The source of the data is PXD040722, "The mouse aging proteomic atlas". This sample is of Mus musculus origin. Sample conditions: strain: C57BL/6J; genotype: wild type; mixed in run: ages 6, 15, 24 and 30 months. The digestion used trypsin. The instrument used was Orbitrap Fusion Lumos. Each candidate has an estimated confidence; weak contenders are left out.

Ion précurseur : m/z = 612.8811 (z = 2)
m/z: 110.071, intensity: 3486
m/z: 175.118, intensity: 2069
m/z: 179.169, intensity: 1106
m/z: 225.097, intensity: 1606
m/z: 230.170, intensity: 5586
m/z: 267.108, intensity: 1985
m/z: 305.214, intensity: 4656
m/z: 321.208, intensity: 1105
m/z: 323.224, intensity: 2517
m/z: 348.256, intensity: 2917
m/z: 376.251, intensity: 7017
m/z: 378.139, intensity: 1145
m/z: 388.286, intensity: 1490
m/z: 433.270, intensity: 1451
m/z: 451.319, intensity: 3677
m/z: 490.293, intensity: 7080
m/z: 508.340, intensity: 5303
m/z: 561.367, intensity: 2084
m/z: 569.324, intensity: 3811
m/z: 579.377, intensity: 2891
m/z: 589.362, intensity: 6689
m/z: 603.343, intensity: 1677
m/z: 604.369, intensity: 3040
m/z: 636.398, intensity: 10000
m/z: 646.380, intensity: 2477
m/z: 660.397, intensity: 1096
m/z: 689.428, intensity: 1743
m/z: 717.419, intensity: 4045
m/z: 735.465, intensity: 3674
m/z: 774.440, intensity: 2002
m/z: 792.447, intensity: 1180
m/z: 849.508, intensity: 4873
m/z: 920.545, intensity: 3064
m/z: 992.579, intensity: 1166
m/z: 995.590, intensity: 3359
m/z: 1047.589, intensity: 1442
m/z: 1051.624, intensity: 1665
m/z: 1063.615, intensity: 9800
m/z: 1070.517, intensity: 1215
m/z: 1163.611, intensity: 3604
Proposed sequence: [+304.2071]-ANVGAGK[+304.2071] [almost certain, 99%]
Precursor mass error: -0.5 ppm
Backbone bonds with an ion: 6 of 6
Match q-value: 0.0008
Measured neutral mass: 1223.748 Da
Assigned peaks: 451.32 y1 | 508.34 y2 | 579.38 y3 | 636.40 y4 | 735.47 y5 | 849.51 y6 | 376.25 b1 | 490.29 b2 | 589.36 b3 | 646.38 b4 | 717.42 b5 | 774.44 b6 | 348.26 a1 | 561.37 a3 | 689.43 a5 | 604.37 p-17(2+) | 305.21 tag ion